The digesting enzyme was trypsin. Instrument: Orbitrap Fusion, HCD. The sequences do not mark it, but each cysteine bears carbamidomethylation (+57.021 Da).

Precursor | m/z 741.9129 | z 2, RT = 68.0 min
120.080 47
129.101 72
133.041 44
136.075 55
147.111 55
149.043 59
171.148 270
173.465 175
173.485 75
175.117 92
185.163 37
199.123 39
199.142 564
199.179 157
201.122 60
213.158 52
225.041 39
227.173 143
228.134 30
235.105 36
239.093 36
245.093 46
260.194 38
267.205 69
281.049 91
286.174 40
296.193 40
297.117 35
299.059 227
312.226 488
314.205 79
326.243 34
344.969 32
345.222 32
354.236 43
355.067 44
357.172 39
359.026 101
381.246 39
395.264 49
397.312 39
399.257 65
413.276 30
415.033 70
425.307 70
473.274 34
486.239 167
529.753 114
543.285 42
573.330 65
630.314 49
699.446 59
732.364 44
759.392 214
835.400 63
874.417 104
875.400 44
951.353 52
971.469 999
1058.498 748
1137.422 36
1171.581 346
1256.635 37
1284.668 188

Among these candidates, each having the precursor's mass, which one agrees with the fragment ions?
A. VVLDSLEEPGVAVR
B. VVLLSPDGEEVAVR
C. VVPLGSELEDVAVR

Option B. Looking at matched b and y ions, we get 6 for A, 14 for B and 5 for C.

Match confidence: 99%
Fragment matches: 171.148 = a2 | 175.117 = y1 | 185.163 = internal VL-CO | 199.142 = b2 | 199.179 = internal LL-CO | 201.122 = internal LS | 213.158 = internal VL | 227.173 = internal LL | 296.193 = internal LLS-H2O | 312.226 = b3 | 314.205 = internal LLS | 326.243 = internal VLL | 345.222 = y3 | 397.312 = a4 | 425.307 = b4 | 486.239 = y9²⁺ | 529.753 = y10²⁺ | 573.330 = y5 | 759.392 = y7 | 874.417 = y8 | 971.469 = y9 | 1058.498 = y10 | 1171.581 = y11 | 1284.668 = y12